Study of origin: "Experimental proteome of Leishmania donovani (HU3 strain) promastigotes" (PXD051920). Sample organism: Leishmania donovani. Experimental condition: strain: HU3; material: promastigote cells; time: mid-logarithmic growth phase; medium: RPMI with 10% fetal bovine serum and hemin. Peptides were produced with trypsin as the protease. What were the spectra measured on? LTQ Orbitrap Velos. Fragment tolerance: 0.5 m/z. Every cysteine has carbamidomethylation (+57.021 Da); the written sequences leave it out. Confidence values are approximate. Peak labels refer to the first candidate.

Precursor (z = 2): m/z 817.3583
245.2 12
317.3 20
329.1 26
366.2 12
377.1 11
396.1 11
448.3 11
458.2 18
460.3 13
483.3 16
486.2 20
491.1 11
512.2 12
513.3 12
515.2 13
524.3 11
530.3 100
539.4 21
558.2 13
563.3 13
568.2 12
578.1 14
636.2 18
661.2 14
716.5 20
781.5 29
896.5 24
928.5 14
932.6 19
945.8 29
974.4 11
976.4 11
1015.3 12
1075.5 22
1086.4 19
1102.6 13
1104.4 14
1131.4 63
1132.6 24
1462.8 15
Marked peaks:
- y5+, 530.3
- y7+, 716.5
- y11+, 1131.4
- b10+, 1104.4
- y5-H2O+, 512.2
- y9-NH3+, 928.5
- b9-H2O+, 1015.3
- b10-H2O+, 1086.4
- a6+, 661.2
Matches:
- ELMEDADNDAPQSAK, strong
Modifications: none
Formula: C65H104N18O29S
Share of listed intensity explained: 35%
Bond coverage: 3 of 14
Order taken from the database: E1-E4, D5-N8, D9-A10, P11-K15